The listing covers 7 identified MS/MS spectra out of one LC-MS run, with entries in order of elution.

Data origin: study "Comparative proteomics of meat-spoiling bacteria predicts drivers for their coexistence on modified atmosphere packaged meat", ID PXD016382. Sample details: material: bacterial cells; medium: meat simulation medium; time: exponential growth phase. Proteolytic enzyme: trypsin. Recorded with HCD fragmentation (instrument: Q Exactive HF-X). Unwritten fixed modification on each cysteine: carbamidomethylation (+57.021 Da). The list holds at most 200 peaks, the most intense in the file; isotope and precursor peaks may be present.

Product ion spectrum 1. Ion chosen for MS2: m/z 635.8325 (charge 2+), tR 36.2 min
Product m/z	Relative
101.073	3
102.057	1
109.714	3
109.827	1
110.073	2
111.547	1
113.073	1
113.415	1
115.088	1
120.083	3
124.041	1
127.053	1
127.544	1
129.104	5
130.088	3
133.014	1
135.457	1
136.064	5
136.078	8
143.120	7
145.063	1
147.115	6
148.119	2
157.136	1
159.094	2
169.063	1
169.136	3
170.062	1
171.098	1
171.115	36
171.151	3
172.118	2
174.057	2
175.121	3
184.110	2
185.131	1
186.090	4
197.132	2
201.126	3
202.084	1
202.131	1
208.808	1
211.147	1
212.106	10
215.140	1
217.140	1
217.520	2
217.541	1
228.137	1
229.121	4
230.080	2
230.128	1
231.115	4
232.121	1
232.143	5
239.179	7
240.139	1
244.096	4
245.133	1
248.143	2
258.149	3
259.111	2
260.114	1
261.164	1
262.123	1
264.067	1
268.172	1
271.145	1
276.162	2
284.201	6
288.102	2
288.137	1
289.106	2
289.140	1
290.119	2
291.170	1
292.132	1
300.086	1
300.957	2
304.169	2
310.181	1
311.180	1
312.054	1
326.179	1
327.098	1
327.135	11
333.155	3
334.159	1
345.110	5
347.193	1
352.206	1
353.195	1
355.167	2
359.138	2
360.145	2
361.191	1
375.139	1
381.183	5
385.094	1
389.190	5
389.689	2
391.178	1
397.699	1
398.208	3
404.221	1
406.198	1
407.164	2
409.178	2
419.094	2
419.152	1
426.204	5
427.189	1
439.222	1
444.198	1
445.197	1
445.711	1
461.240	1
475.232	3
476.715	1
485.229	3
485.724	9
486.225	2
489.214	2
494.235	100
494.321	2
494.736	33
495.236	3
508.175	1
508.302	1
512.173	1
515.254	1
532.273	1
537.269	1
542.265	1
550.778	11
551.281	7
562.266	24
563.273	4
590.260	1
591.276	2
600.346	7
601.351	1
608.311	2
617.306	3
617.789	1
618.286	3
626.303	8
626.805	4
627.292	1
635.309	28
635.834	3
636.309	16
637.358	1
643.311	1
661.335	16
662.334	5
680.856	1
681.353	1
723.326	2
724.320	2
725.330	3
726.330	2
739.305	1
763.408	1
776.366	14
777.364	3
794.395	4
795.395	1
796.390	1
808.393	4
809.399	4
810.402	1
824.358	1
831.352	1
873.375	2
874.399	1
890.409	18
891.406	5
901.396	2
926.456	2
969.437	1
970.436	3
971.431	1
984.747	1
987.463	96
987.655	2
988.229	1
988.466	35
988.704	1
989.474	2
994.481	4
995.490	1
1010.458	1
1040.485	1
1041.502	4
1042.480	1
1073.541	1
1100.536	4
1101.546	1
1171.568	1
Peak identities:
y1: 175.121
y2: 232.143
y3: 361.191
y4: 475.232
y5: 562.266
y6: 661.335
y7: 776.366
y8: 890.409
y8++: 445.711
y9: 987.463
y9++: 494.235
y10++: 550.778
b2: 171.115
b3: 284.201
y8-NH3: 873.375
y9-NH3: 970.436
y9-H2O++: 485.229
y9-NH3++: 485.724
y10-NH3++: 542.265
a2: 143.120
parent++: 635.834
int AI-CO: 157.136
int PN-CO: 184.110
int AI: 185.131
int SN: 202.084
int IP: 211.147
int PN: 212.106
int ND: 230.080
int NE: 244.096
int PND: 327.135
int PNDV: 426.204
imm(E): 102.057
b2 M+1: 172.118
y9-NH3++ M+1: 486.225
y9++ M+1: 494.736
y9++ M+2: 495.236
y10++ M+1: 551.281
y5 M+1: 563.273
y6 M+1: 662.334
y7 M+1: 777.364
y8 M+1: 891.406
y9-NH3 M+1: 971.431
y9 M+1: 988.466
y9 M+2: 989.474
Sequence: VAIPNDVSNEGR (prob. 99%)
Mods: none
Theoretical neutral mass: 1269.6313 Da
Taxon: Brochothrix thermosphacta
Observed mass: 1269.650 Da

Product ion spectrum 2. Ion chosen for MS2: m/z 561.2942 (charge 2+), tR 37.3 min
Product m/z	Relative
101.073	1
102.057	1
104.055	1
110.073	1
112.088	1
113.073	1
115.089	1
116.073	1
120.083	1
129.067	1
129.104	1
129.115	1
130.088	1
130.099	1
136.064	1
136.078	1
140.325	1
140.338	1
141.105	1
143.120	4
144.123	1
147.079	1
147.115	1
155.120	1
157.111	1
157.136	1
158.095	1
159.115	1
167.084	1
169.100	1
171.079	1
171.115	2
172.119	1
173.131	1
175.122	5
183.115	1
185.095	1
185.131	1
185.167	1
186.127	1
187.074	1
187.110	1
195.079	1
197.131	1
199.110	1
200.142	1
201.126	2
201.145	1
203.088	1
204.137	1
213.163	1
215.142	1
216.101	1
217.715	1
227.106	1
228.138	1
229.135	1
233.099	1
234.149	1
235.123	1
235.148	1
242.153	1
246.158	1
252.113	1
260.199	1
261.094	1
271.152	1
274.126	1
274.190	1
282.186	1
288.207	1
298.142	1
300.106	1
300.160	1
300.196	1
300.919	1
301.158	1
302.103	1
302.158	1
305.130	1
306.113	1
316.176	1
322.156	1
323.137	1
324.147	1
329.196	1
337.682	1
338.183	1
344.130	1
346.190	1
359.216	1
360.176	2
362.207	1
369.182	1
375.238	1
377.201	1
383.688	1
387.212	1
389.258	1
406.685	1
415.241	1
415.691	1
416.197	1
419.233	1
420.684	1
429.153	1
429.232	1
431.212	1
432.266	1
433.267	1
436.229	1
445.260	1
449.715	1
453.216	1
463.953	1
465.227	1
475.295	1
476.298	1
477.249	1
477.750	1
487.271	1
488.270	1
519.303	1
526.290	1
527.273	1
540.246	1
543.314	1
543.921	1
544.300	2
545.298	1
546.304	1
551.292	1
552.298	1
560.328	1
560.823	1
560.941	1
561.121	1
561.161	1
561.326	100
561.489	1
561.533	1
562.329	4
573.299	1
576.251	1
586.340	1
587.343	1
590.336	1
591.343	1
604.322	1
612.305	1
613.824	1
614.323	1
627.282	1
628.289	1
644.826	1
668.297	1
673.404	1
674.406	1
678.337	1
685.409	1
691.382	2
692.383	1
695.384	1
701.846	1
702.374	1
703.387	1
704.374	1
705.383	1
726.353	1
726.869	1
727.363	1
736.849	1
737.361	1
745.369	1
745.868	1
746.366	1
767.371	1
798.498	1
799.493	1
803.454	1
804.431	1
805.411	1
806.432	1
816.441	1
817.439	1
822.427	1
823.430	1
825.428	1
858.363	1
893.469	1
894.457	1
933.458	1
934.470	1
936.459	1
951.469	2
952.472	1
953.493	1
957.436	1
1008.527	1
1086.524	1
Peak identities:
y1: 175.122
y2: 288.207
y3: 389.258
y5: 590.336
y6: 691.382
y7: 822.427
y8: 951.469
b2: 171.115
b3: 300.160
y1-H2O: 157.111
y1-NH3: 158.095
y6-NH3++: 337.682
y8-H2O: 933.458
a2: 143.120
imm(E): 102.057
imm(M): 104.055
imm(R-NH3): 112.088
imm(R): 129.115
a2 M+1: 144.123
b2 M+1: 172.119
y5 M+1: 591.343
y6 M+1: 692.383
y7 M+1: 823.430
y8 M+1: 952.472
Sequence: GIEMTNSTIR (prob. 99%)
Mods: none
Theoretical neutral mass: 1120.5547 Da
Observed mass: 1120.574 Da

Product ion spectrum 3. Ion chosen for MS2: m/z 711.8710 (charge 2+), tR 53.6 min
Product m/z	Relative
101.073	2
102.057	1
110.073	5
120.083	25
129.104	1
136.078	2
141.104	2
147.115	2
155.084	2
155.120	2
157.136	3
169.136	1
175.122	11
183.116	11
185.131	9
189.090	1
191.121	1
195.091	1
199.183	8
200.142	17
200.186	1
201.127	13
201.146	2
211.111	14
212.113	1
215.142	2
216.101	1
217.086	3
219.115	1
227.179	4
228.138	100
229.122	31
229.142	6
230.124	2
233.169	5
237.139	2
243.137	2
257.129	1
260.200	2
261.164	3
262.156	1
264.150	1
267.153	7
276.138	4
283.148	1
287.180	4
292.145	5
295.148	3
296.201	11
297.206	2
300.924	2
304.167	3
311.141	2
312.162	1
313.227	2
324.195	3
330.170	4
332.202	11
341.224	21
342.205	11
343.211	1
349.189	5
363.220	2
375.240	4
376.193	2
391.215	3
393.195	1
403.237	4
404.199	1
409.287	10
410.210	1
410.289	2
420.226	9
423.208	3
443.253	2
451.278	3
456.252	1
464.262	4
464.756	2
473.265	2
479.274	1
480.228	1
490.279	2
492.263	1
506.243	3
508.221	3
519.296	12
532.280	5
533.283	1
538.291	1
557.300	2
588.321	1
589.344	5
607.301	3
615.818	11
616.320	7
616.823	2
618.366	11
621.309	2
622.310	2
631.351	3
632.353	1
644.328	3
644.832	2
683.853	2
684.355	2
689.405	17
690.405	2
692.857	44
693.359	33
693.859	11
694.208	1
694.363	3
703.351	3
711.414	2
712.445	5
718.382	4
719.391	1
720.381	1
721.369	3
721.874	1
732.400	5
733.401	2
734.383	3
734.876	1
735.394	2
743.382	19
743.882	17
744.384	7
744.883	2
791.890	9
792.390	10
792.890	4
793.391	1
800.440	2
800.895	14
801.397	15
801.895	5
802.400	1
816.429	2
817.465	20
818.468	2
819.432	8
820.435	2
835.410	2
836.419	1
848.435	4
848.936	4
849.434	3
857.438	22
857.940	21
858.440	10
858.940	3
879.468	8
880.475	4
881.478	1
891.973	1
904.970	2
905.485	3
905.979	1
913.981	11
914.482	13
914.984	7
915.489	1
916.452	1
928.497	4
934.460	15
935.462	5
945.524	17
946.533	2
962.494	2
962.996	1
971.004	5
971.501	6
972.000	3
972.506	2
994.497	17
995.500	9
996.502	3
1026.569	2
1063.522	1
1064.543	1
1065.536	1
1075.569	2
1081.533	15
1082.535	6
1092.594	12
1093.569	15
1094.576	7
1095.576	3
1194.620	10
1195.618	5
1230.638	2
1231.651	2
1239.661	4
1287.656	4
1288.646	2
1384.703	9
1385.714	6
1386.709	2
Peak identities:
y1: 175.122
y3: 375.240
y5: 589.344
y6: 718.382
y7: 819.432
y8: 934.460
y9: 1081.533
y10: 1194.620
b2: 229.122
b3: 342.205
y8-H2O: 916.452
y9-H2O: 1063.522
b2-H2O: 211.111
b3-H2O: 324.195
a2: 201.127
parent-NH3++: 703.351
int TEV-H2O: 312.162
int TEV: 330.170
int LFD: 376.193
imm(E): 102.057
imm(F): 120.083
b2-H2O M+1: 212.113
b2 M+1: 230.124
b3 M+1: 343.211
y6 M+1: 719.391
y7 M+1: 820.435
y8 M+1: 935.462
y9 M+1: 1082.535
y10 M+1: 1195.618
Sequence: VELFDTEVDSIR (prob. 85%); alternatively VELFDTEVDSLR (prob. 15%)
Mods: none
Theoretical neutral mass: 1421.7038 Da
Observed mass: 1421.727 Da
Likely also present: LAFFQQAVVASSR [z=2] - b2 185.131, y2 262.156, b3 332.202, y3 349.189, y4 420.226, b4 479.274, y5 519.296, y6 618.366, y7 689.405, b6 735.394, y8 817.465, y9 945.524, y10 1092.594, y11 1239.661

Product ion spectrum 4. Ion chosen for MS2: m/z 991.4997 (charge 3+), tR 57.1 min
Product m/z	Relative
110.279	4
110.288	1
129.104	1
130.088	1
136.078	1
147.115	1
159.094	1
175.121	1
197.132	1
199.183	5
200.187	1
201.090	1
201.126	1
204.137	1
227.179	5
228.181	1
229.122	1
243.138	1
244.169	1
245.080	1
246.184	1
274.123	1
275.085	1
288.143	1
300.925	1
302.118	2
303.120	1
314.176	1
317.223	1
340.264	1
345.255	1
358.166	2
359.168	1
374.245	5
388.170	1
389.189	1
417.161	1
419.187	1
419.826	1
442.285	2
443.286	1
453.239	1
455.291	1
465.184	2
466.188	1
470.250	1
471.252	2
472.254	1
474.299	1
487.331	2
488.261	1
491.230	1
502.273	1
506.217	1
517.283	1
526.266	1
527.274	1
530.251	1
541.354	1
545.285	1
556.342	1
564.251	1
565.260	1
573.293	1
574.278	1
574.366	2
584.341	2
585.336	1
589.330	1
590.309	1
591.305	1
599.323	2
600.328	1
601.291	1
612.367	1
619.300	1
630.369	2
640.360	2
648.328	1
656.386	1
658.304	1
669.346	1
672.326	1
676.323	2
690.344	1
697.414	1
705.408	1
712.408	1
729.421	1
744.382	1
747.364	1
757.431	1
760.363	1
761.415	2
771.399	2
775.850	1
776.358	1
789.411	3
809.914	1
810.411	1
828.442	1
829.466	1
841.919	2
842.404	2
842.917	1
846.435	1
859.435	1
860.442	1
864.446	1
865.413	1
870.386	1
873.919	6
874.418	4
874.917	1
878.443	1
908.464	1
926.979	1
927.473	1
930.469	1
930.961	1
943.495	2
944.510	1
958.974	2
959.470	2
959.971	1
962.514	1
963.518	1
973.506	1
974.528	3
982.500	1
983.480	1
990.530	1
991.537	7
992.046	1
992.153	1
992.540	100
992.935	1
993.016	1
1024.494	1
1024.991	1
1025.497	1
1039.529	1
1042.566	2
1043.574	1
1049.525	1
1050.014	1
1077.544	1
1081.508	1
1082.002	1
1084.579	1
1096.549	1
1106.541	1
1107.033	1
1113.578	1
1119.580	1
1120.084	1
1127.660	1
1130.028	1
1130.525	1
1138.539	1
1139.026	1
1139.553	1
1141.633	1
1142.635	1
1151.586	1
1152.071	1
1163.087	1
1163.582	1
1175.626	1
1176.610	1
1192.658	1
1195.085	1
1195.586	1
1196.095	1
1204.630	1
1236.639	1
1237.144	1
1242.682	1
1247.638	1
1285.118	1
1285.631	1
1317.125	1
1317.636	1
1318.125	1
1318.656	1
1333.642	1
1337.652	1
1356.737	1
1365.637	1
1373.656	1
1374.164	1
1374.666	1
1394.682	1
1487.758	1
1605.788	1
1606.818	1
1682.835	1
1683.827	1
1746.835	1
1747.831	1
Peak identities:
y1: 147.115
y2: 246.184
y3: 345.255
y4: 474.299
y5: 589.330
y9++: 526.266
y13++: 775.850
y15: 1746.835
y15++: 873.919
y16++: 930.469
y17++: 958.974
y18++: 1024.494
y19++: 1081.508
y20++: 1138.539
y21++: 1195.085
y23++: 1317.125
y24++: 1373.656
b2: 227.179
b3: 340.264
b4: 455.291
b5: 584.341
b6: 697.414
b10: 1113.578
y1-H2O: 129.104
y1-NH3: 130.088
y15-CH4SO: 1682.835
y15-CH4SO++: 841.919
y15-NH3++: 865.413
y17-CH4SO++: 926.979
y20-CH4SO++: 1106.541
y20-NH3++: 1130.028
y21-CH4SO++: 1163.087
y23-CH4SO++: 1285.118
b9-NH3: 1039.529
b10-NH3: 1096.549
a2: 199.183
a5: 556.342
int IDE: 358.166
int NNMG: 417.161
int IIDE: 471.252
a2 M+1: 200.187
b2 M+1: 228.181
int IDE M+1: 359.168
int IIDE M+1: 472.254
y13++ M+1: 776.358
y15++ M+1: 874.418
y15++ M+2: 874.917
y17-CH4SO++ M+1: 927.473
y17++ M+1: 959.470
y17++ M+2: 959.971
y18++ M+1: 1024.991
y18++ M+2: 1025.497
y19++ M+1: 1082.002
y20-NH3++ M+1: 1130.525
y21-CH4SO++ M+1: 1163.582
y21++ M+1: 1195.586
y21++ M+2: 1196.095
y23-CH4SO++ M+1: 1285.631
y23++ M+1: 1317.636
y24++ M+1: 1374.164
y24++ M+2: 1374.666
y15-CH4SO M+1: 1683.827
y15 M+1: 1747.831
Sequence: LIIDELNNMGIPVTNHM(+15.99)SM(+15.99)LDDEVVK (prob. 99%)
Mods: oxidation on M17 and oxidation on M19
Theoretical neutral mass: 2971.4341 Da
Taxon: Brochothrix thermosphacta
Observed mass: 2971.477 Da

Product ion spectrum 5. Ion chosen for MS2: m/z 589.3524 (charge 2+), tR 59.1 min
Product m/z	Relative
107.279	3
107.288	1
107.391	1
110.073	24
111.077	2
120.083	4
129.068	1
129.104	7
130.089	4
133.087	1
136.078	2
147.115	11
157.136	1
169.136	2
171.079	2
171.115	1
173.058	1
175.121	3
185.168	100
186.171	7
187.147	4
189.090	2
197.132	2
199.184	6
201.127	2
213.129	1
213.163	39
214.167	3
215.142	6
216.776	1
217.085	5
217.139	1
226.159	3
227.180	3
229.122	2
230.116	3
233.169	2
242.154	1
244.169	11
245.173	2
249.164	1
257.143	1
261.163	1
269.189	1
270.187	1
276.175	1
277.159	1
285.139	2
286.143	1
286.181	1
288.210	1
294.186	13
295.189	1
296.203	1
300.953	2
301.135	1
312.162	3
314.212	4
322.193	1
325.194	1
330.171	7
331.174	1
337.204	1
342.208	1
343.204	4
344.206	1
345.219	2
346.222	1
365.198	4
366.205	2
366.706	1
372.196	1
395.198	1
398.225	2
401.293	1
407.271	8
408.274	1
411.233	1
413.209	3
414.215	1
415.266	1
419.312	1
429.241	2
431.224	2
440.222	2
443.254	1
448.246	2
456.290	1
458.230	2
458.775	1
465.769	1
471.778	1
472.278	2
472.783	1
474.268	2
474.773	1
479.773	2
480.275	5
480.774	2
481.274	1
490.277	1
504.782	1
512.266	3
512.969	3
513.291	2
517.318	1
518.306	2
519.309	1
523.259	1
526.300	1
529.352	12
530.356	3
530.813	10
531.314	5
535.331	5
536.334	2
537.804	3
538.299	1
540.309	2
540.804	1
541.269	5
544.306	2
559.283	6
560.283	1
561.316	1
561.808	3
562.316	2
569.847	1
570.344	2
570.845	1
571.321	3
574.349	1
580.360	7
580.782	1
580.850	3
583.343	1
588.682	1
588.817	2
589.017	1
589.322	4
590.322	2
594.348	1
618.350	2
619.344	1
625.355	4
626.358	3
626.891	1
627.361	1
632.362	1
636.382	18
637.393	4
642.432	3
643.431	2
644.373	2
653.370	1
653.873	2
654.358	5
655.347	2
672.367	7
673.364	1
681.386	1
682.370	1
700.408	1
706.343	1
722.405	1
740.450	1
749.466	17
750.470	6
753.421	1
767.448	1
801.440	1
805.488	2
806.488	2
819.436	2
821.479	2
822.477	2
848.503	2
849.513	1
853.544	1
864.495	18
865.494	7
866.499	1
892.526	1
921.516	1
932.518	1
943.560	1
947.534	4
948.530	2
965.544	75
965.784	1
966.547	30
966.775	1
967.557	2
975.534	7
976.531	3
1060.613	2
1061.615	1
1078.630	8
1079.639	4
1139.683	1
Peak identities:
y1: 147.115
y2: 294.186
y3: 407.271
y4: 535.331
y5: 636.382
y6: 749.466
y7: 864.495
y8: 965.544
y9: 1078.630
b2: 213.163
b3: 314.212
b4: 429.241
y1-H2O: 129.104
y1-NH3: 130.089
y2-H2O: 276.175
y2-NH3: 277.159
y4-H2O: 517.318
y4-NH3: 518.306
y8-H2O: 947.534
y8-H2O++: 474.268
y9-H2O: 1060.613
y9-H2O++: 530.813
b3-H2O: 296.203
b4-H2O: 411.233
b7-H2O: 753.421
a2: 185.168
int LT-CO: 187.147
int TD-CO: 189.090
int LT-H2O: 197.132
int DL-CO: 201.127
int LT: 215.142
int TD: 217.085
int DL: 229.122
int TQ: 230.116
int IF-CO: 233.169
int QI: 242.154
int IF: 261.163
int LTD-H2O: 312.162
int LTQ-H2O: 325.194
int LTD: 330.171
int LTQ: 343.204
int LTDL: 443.254
int LTQI: 456.290
int DLTQ: 458.230
int TQIF: 490.277
imm(F): 120.083
a2 M+1: 186.171
b2 M+1: 214.167
y2 M+1: 295.189
int LTD M+1: 331.174
int LTQ M+1: 344.206
y3 M+1: 408.274
y8-H2O++ M+1: 474.773
y4-NH3 M+1: 519.309
y9-H2O++ M+1: 531.314
y4 M+1: 536.334
y6 M+1: 750.470
y7 M+1: 865.494
y7 M+2: 866.499
y8-H2O M+1: 948.530
y8 M+1: 966.547
y8 M+2: 967.557
y9-H2O M+1: 1061.615
y9 M+1: 1079.639
Sequence: VLTDLTQIFK (prob. 99%)
Mods: none
Theoretical neutral mass: 1176.6754 Da
Taxon: Brochothrix thermosphacta
Observed mass: 1176.690 Da

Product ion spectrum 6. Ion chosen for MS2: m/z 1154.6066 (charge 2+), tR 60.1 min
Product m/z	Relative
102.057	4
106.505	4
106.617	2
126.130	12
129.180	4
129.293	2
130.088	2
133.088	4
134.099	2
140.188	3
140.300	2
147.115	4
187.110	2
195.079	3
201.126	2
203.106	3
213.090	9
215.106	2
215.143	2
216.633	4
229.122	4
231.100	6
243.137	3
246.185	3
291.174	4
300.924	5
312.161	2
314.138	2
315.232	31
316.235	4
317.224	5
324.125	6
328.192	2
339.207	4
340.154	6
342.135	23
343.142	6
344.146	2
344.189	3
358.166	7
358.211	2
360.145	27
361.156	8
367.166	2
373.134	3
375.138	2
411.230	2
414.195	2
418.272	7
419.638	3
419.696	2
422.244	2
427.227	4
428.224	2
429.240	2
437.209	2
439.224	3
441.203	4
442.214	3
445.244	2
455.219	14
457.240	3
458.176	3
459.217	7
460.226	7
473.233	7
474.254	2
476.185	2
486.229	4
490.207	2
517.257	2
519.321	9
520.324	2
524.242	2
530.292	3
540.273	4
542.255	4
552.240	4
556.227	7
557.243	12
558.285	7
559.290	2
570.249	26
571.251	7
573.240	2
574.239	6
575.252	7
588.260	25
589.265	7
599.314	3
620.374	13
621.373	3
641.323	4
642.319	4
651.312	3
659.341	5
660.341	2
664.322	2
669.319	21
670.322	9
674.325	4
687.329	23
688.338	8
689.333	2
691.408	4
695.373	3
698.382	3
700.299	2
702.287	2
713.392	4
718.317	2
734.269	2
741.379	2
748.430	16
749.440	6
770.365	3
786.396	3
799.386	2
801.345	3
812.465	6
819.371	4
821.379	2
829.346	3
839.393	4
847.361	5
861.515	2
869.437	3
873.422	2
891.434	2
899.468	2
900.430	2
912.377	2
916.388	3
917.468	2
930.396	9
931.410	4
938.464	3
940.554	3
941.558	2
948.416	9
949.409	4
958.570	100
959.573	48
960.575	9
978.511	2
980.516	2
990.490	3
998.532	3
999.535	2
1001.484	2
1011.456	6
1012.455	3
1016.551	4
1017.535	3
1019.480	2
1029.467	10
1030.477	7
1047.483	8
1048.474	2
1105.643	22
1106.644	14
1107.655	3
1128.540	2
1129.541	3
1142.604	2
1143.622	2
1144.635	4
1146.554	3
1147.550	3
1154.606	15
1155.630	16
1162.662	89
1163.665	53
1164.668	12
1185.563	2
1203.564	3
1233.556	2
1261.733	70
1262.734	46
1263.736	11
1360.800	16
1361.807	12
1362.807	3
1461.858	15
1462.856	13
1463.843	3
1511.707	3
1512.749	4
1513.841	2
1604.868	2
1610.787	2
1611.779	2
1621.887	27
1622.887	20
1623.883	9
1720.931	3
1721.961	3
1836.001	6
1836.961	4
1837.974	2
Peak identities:
y1: 147.115
y2: 246.185
y3: 317.224
y4: 418.272
y5: 519.321
y6: 620.374
y7: 691.408
y8: 748.430
y9: 861.515
y10: 958.570
y11: 1105.643
y12: 1162.662
y13: 1261.733
y14: 1360.800
y15: 1461.858
y16: 1621.887
b2: 231.100
b3: 360.145
b4: 473.233
b5: 588.260
b6: 687.329
b7: 847.361
b8: 948.416
b9: 1047.483
b10: 1146.554
b11: 1203.564
y1-NH3: 130.088
y10-H2O: 940.554
y16-NH3: 1604.868
b2-H2O: 213.090
b3-H2O: 342.135
b4-H2O: 455.219
b5-H2O: 570.249
b6-H2O: 669.319
b7-H2O: 829.346
b8-H2O: 930.396
b9-H2O: 1029.467
b10-H2O: 1128.540
b11-H2O: 1185.563
a1: 102.057
a2: 203.106
a7: 819.371
a9: 1019.480
parent++: 1154.606
int DV-CO: 187.110
int TV: 201.126
int DV: 215.106
int EI-CO: 215.143
int ID: 229.122
int EI: 243.137
int IDV: 328.192
int PLGA: 339.207
int EID-H2O: 340.154
int TEI: 344.189
int EID: 358.166
int DVC: 375.138
int TEID: 459.217
int VCTV: 460.226
int DVCT: 476.185
y5 M+1: 520.324
b5-H2O M+1: 571.251
b5 M+1: 589.265
y6 M+1: 621.373
b6-H2O M+1: 670.322
b6 M+1: 688.338
y8 M+1: 749.440
y10-H2O M+1: 941.558
y10 M+1: 959.573
y10 M+2: 960.575
b9-H2O M+1: 1030.477
y11 M+1: 1106.644
y11 M+2: 1107.655
b10-H2O M+1: 1129.541
b10 M+1: 1147.550
y12 M+1: 1163.665
y12 M+2: 1164.668
y13 M+1: 1262.734
y13 M+2: 1263.736
y14 M+1: 1361.807
y14 M+2: 1362.807
y15 M+1: 1462.856
y16 M+1: 1622.887
y16 M+2: 1623.883
Sequence: ETEIDVCTVVGFPLGATTTAVK (prob. 99%)
Mods: only the fixed ones
Theoretical neutral mass: 2307.1668 Da
Taxon: Brochothrix thermosphacta
Observed mass: 2307.199 Da

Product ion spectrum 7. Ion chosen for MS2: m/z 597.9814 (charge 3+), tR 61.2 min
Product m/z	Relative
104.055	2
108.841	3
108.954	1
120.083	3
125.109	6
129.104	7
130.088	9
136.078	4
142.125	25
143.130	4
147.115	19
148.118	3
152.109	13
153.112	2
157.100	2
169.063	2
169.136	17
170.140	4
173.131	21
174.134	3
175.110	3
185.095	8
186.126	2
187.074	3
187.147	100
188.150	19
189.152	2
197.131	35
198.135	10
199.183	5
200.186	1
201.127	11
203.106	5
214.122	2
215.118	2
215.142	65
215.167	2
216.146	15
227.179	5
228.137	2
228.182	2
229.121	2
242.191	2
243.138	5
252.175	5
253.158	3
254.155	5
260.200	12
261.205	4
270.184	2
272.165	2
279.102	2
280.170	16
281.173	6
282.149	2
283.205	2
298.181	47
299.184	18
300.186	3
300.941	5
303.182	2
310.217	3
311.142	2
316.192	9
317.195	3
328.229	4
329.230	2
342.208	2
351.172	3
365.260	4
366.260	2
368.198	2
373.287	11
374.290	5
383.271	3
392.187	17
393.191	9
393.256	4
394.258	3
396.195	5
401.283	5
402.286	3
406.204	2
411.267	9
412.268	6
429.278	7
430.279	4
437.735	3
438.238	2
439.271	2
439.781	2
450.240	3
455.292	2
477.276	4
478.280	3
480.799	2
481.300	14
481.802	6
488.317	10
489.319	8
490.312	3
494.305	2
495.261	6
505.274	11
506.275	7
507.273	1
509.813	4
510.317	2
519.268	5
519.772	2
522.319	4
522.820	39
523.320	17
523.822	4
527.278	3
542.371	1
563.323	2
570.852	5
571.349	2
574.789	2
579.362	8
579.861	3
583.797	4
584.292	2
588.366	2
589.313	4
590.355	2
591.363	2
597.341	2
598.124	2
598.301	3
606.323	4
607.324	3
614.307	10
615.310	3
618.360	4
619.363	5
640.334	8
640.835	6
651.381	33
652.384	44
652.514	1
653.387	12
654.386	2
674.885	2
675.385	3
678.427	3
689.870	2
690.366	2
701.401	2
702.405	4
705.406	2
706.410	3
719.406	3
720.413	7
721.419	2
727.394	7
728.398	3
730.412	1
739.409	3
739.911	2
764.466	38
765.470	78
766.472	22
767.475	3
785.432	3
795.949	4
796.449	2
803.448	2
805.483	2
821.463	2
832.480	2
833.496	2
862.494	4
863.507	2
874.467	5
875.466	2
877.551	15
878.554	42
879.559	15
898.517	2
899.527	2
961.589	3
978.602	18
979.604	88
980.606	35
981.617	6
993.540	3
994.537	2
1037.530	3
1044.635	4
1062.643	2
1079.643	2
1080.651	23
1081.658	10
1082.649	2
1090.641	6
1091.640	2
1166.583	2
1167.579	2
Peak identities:
y3: 303.182
y5: 527.278
y6: 614.307
y7: 727.394
y8: 874.467
y8++: 437.735
y9: 1037.530
y9++: 519.268
y10: 1166.583
y10++: 583.797
y11++: 640.334
y12++: 689.870
b2: 187.074
y10-H2O++: 574.789
b2-H2O: 169.063
b3-H2O: 282.149
b4-H2O: 396.195
b5-H2O: 495.261
a3: 272.165
imm(F): 120.083
imm(Y): 136.078
y8++ M+1: 438.238
y9++ M+1: 519.772
y6 M+1: 615.310
y11++ M+1: 640.835
y12++ M+1: 690.366
y7 M+1: 728.398
y8 M+1: 875.466
y10 M+1: 1167.579
Sequence: EGLNVLEYFISSHGAR (prob. 90%)
Mods: none
Theoretical neutral mass: 1790.8951 Da
Taxon: Brochothrix thermosphacta
Observed mass: 1790.922 Da
Likely also present: LTTLIYDLIK [z=2] - y1 147.115, b2 215.142, y2 260.200, b3 316.192, y3 373.287, b4 429.278, y4 488.317, y5 651.381, y6 764.466, y7 877.551, y8 978.602, y9 1079.643